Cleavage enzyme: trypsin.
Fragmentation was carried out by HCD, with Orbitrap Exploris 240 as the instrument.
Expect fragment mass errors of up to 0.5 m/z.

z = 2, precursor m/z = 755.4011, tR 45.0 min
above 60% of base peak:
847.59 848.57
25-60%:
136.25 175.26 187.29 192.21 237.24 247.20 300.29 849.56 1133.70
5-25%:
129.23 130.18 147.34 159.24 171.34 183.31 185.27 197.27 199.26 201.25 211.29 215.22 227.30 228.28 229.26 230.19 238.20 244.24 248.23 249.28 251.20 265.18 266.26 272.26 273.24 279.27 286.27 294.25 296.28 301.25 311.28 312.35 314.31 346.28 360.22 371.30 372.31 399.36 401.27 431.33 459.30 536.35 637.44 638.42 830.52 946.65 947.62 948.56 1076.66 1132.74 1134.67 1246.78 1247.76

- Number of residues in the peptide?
  Length: 13 residues.

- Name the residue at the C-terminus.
  Arginine, R.

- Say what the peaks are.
  y(1) +R = 175.26, y(4) +FVD = 536.35, y(5) +T = 637.44, y(7) +PI = 847.59, y(8) +V = 946.65, y(10) +GE = 1132.74, b(2) +YT = 265.18, y(2)-H2O = 272.26, y(3)-H2O = 371.30, y(7)-NH3 = 830.52, b(2)-H2O = 247.20, b(3)-H2O = 360.22, a(2) = 237.24

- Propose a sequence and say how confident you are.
  YTIGEVPITFVDR
Posterior probability: 99%
Not ruled out: -

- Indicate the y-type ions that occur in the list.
  y1, y4, y5, y7, y8 and y10.